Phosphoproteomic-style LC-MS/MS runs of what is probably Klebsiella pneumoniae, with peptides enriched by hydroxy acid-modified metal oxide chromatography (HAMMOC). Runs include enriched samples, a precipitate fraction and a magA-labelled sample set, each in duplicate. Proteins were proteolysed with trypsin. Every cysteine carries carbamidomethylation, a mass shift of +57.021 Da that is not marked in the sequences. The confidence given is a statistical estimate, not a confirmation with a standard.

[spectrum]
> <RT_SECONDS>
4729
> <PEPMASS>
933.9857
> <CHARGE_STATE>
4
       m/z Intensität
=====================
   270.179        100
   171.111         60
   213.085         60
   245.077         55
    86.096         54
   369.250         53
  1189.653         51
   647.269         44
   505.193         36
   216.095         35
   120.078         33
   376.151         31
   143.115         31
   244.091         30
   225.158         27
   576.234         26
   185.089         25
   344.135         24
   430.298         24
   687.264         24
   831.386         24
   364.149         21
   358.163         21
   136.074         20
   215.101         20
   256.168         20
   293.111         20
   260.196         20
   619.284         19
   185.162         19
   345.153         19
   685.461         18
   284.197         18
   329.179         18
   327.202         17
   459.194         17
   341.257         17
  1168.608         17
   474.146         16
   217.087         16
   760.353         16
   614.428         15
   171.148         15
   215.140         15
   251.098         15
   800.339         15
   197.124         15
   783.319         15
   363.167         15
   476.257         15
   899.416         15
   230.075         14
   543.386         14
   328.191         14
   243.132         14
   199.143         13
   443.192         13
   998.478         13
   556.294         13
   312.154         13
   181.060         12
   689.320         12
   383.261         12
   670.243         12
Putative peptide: AVVVIDENDNVIFSQLVDEITTEPDYEAALAVLK
Conf.: highly likely, 90%
Alternatives: none
Modified residues: none | Elemental formula: C167H266N38O58 | Explained intensity: 57% | Cleavages seen: 10 of 33
Fragment annotation: 86.096: immonium L/I; 120.078: immonium F; 136.074: immonium Y; 143.115: a2; 171.111: b2; 256.168: int(AAL); 260.196: y2; 270.179: b3; 284.197: int(LAV); 327.202: int(NVI); 328.191: int(VID); 329.179: int(SQL); 341.257: y3-H2O; 345.153: int(FSQ-H2O); 358.163: int(IDE); 363.167: int(FSQ); 364.149: int(YEA); 369.250: b4; 376.151: int(PDY); 430.298: y4; 443.192: int(NDNV); 474.146: int(DEND); 476.257: int(IFSQ); 505.193: int(EPDY); 543.386: y5; 576.234: int(PDYEA); 614.428: y6; 647.269: int(PDYEAA); 685.461: y7; 1168.608: b11; 1189.653: y11